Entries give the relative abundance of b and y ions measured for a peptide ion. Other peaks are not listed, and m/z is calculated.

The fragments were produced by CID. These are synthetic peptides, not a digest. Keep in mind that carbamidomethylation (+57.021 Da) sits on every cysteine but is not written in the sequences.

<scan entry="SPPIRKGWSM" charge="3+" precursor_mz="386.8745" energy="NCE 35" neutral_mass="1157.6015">
<mass>150.058 185.092 237.090 276.169 282.145 304.647 340.216 382.697 395.229 423.170 439.239 480.191 487.766 505.283 536.292 551.330 608.286 679.425 764.387</mass>
<i>2 7 1 1 1 1 1 1 1 1 1 1 100 5 7 2 2 1 1</i>
<label>"y1" "b2" "y2" "b5^2+" "b3" "y5^2+" "b6^2+" "y6^2+" "b4" "y3" "y7^2+" "y4" "y8^2+" "b9^2+" "y9^2+" "b5" "y5" "b6" "y6"</label>
</scan>

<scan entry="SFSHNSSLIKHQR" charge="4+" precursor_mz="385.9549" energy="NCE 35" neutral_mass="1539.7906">
<mass>152.092 175.119 190.115 220.622 230.103 235.108 265.505 287.124 303.178 322.140 323.526 330.640 341.211 367.861 374.156 397.753 407.227 430.698 436.237 440.236 441.269 456.234 459.199 485.260 487.241 541.807 568.331 573.242 619.817 653.852 683.847 747.306 860.390 881.532 973.474</mass>
<i>1 2 1 4 1 6 1 1 2 2 2 1 3 18 21 3 3 14 100 5 10 2 1 14 1 4 1 1 1 1 1 1 1 1 1</i>
<label>"y2^2+" "y1" "y4^3+" "y3^2+" "b4^2+" "b2" "y6^3+" "b5^2+" "y2" "b3" "y8^3+" "b6^2+" "y5^2+" "b10^3+" "b7^2+" "y6^2+" "y10^3+" "b8^2+" "y11^3+" "y3" "y7^2+" "b12^3+" "b4" "y12^3+" "b9^2+" "y9^2+" "y4" "b5" "b11^2+" "y11^2+" "b12^2+" "b7" "b8" "y7" "b9"</label>
</scan>

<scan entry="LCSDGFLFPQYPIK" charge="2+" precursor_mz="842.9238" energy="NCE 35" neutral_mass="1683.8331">
<mass>260.197 274.122 357.250 361.154 476.181 503.292 520.313 533.202 576.826 605.337 648.372 680.271 706.366 745.424 786.382 793.355 892.493 940.423 1005.577 1037.476 1152.645 1165.535 1209.667 1324.694 1328.598 1411.726 1425.651 1538.735 1571.756</mass>
<i>1 3 10 1 6 1 7 1 1 1 2 8 1 100 4 17 55 33 31 1 5 3 9 3 10 14 1 2 1</i>
<label>"y2" "b2" "y3" "b3" "b4" "y8^2+" "y4" "b5" "y9^2+" "y10^2+" "y5" "b6" "y12^2+" "y6" "y13^2+" "b7" "y7" "b8" "y8" "b9" "y9" "b10" "y10" "y11" "b11" "y12" "b12" "b13" "y13"</label>
</scan>

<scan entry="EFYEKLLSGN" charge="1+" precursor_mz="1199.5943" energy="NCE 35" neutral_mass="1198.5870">
<mass>390.198 440.182 503.282 569.224 631.377 697.319 760.420 810.403 923.483 923.487 1010.519 1067.541 1070.552</mass>
<i>1 7 3 15 13 16 8 72 100 100 41 24 5</i>
<label>"y4" "b3" "y5" "b4" "y6" "b5" "y7" "b6" "y8" "b7" "b8" "b9" "y9"</label>
</scan>

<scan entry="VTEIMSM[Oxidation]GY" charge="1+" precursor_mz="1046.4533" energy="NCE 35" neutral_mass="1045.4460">
<mass>330.166 386.138 443.250 473.170 574.291 604.211 661.323 717.295 808.358 846.337 865.379 947.385</mass>
<i>3 12 15 60 35 91 18 58 100 23 73 5</i>
<label>"b3" "y3" "b4" "y4" "b5" "y5" "b6" "y6" "b7" "y7" "b8" "y8"</label>
</scan>

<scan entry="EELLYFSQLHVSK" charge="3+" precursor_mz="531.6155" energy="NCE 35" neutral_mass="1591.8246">
<mass>167.110 234.145 235.640 259.092 292.182 333.213 356.211 372.177 399.727 470.272 473.261 485.261 554.793 583.356 611.335 648.324 667.877 680.351 711.415 732.398 795.392 798.447 882.424 945.515 1010.483 1108.579 1123.567</mass>
<i>1 1 1 1 1 1 1 1 16 1 99 1 100 1 15 1 14 1 1 1 1 1 1 1 1 1 1</i>
<label>"y3^2+" "y2" "y4^2+" "b2" "y5^2+" "y3" "y6^2+" "b3" "y7^2+" "y4" "y8^2+" "b4" "y9^2+" "y5" "y10^2+" "b5" "y11^2+" "b11^2+" "y6" "y12^2+" "b6" "y7" "b7" "y8" "b8" "y9" "b9"</label>
</scan>

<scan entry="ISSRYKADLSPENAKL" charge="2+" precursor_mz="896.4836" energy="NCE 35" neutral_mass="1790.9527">
<mass>260.197 331.234 436.248 444.257 445.277 461.243 529.280 561.301 574.320 593.327 607.320 671.372 674.349 731.370 735.415 752.910 758.404 766.889 806.452 830.936 839.942 871.488 921.479 986.515 1034.563 1057.552 1121.595 1185.647 1218.648 1347.690 1348.711 1461.733 1504.812 1532.770 1660.865</mass>
<i>1 1 1 4 6 1 1 1 3 1 3 26 3 7 11 8 35 27 9 100 39 31 51 8 21 6 34 1 1 10 10 6 2 6 1</i>
<label>"y2" "y3" "y8^2+" "b4" "y4" "b8^2+" "y10^2+" "b10^2+" "y5" "y11^2+" "b5" "y6" "b12^2+" "b13^2+" "b6" "y13^2+" "y7" "b14^2+" "b7" "b15^2+" "y15^2+" "y8" "b8" "y9" "b9" "y10" "b10" "y11" "b11" "b12" "y12" "b13" "y13" "b14" "b15"</label>
</scan>